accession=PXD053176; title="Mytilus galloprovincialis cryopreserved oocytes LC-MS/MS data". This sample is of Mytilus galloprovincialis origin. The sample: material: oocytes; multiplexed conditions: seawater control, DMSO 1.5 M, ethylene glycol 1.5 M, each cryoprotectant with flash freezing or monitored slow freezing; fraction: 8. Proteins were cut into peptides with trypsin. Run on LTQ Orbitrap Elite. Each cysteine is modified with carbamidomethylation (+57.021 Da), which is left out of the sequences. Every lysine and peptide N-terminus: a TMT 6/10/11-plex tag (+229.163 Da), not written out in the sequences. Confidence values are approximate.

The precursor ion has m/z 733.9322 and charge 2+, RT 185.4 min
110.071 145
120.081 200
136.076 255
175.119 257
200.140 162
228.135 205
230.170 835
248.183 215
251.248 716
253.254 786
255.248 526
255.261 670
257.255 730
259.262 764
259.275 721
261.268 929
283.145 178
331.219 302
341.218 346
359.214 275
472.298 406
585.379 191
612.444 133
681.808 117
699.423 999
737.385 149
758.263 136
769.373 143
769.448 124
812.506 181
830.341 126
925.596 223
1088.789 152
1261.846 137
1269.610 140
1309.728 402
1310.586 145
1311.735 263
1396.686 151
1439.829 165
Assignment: ELLNIIFYGR, probability 99%
Mods: only the fixed ones; Calculated mass: 1465.8496 Da; Error: +0.2 ppm; Share of listed intensity explained: 33%; Bond coverage: 7 of 9; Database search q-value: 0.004; Protein match: Uncharacterized protein (AM593_02236, A0A3L5TRE2); Protein positions: 156-165; Taxon: Mytilus galloprovincialis; Measured neutral mass: 1465.850 Da
Fragment annotation: 175.119 y1, 359.214 b1, 472.298 b2, 585.379 b3, 699.423 b4, 812.506 b5, 925.596 b6, 331.219 a1, 341.218 LLN internal, 120.081 imm. F, 136.076 imm. Y, 230.170 tag ion